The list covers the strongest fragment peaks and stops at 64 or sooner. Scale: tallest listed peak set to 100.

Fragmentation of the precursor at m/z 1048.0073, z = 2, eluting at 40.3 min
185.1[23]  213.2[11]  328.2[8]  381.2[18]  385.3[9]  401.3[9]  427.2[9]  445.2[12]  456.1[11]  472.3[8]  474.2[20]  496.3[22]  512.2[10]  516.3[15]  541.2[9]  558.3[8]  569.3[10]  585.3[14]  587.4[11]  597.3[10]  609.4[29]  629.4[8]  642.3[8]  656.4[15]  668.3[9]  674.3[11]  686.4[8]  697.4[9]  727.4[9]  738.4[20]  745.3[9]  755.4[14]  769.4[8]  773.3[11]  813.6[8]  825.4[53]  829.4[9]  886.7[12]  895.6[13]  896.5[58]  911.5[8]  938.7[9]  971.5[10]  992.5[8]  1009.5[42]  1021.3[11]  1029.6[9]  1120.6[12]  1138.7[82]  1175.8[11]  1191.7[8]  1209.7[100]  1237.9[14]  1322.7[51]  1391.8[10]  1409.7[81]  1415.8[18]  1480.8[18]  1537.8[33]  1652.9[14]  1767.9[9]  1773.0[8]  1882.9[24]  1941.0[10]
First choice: LVDDDGASLAELASELDYAK, almost certain, 99%
Elemental formula: C90H143N21O36
Mass error: -0.2 ppm
Share of listed intensity explained: 71%
Backbone bonds with an ion: 16 of 19
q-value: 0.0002
Stretches of unproven order: L1-V2, Y18-K20
Fragment matches: a2 185.1, b2 213.2, b3 328.2, y3 381.2, y4 496.3, b5-17 541.2, b5 558.3, a6 587.4, b6-18 597.3, y5 609.4, b7-18 668.3, b7 686.4, y6 738.4, a8 745.3, b8-18 755.4, y15^2+ 769.4, b8 773.3, y7 825.4, y8 896.5, y9-17 992.5, y9 1009.5, y10-18 1120.6, y10 1138.7, y11-18 1191.7, y11 1209.7, y12 1322.7, y13-18 1391.8, y13 1409.7, y14 1480.8, y15 1537.8, y16 1652.9, y17 1767.9, y18 1882.9

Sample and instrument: Sample conditions: run type: fraction series; organism: Candidatus Nanohaloarchaeum antarcticus with Halorubrum lacusprofundi (enrichment co-culture); material: cells (whole cell protein extract); extract: SDS-PAGE gel slice, in-gel trypsin digest; fraction: gel slice below 52 kDa. Proteins were digested with trypsin. For these measurements the instrument was Orbitrap Fusion Lumos. Fragment tolerance: 0.5 m/z.